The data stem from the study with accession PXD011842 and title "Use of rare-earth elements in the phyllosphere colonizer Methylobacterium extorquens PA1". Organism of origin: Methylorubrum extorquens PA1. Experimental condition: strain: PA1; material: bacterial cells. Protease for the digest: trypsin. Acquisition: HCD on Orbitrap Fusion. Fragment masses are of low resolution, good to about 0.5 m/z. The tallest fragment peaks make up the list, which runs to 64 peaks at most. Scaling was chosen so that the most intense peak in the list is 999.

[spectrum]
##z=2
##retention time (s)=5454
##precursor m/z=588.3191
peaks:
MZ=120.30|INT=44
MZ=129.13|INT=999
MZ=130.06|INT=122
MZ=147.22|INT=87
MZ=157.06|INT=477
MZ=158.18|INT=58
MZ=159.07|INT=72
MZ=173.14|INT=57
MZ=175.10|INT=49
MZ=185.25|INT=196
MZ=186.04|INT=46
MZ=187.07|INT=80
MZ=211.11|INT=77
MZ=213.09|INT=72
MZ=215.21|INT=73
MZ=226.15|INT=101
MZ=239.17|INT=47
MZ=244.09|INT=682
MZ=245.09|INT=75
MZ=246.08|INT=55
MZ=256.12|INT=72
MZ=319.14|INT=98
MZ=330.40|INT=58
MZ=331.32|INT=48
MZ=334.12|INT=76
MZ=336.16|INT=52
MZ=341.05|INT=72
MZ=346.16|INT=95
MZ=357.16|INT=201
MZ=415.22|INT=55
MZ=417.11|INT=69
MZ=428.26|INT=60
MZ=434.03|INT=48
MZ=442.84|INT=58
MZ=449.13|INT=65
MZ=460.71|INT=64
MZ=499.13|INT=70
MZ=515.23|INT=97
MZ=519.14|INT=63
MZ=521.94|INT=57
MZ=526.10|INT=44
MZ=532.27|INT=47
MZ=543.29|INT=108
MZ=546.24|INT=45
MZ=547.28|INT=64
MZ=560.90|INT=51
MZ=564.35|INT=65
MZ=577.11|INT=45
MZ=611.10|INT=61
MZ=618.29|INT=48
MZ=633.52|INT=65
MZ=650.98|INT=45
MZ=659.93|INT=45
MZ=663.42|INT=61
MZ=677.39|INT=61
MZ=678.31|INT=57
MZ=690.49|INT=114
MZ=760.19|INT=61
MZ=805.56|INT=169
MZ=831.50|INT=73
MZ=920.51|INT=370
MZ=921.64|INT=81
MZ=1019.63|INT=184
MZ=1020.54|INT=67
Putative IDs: {"[+43.0058]-IVDDGYLLPK": "85%"}
Modified residues: carbamylation on the N-terminus
Bond coverage: 8 of 9
Measured neutral mass: 1174.624 Da
Peak annotations: y1 at 147.22; y2 at 244.09; y3 at 357.16; y5 at 633.52; y6 at 690.49; y6++ at 346.16; y7 at 805.56; y8 at 920.51; y9 at 1019.63; b1 at 157.06; b2 at 256.12; b5 at 543.29; y2-H2O at 226.15; a1 at 129.13; a5 at 515.23; y8 13C at 921.64; y9 13C at 1020.54